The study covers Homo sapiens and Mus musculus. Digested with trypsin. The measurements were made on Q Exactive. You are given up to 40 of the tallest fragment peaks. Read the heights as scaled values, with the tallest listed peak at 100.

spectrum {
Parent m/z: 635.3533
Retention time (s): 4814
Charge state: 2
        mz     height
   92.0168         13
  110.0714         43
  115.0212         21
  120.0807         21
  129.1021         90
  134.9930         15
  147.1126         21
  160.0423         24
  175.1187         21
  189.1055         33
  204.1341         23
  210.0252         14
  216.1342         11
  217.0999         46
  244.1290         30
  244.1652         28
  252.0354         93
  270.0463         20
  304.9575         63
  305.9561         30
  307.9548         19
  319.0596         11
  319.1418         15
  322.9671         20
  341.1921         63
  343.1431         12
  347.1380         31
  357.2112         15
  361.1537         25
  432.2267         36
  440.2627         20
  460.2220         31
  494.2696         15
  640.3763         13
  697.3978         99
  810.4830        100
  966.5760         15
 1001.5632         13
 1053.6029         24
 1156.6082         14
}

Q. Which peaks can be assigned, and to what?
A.
110.0714	H immonium
129.1021	y1-H2O
147.1126	y1
189.1055	a2
204.1341	y2
217.0999	b2
244.1290	internal SGV
341.1921	y3
343.1431	b4-H2O
347.1380	internal CSGV
357.2112	internal SGVL
361.1537	b4
432.2267	a5
440.2627	y4
460.2220	b5
640.3763	y6
697.3978	y7
810.4830	y8
966.5760	y10
1053.6029	y11
1156.6082	y12

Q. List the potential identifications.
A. {"LCSGVLGTVVHGK": 0.99}

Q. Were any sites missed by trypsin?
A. Zero.

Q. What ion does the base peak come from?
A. Peak m/z 810.4830 -> y8: the last 8 residues (LGTVVHGK), charge 1+.

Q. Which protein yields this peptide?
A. Mitochondrial carrier homolog 2 (MTCH2, Q9Y6C9, Homo sapiens), residues 78 to 90 (other genes whose proteins hold it: 1).

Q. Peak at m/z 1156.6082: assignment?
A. That's y12 at m/z 1156.6082, in other words the last 12 residues (CSGVLGTVVHGK), charge 1+.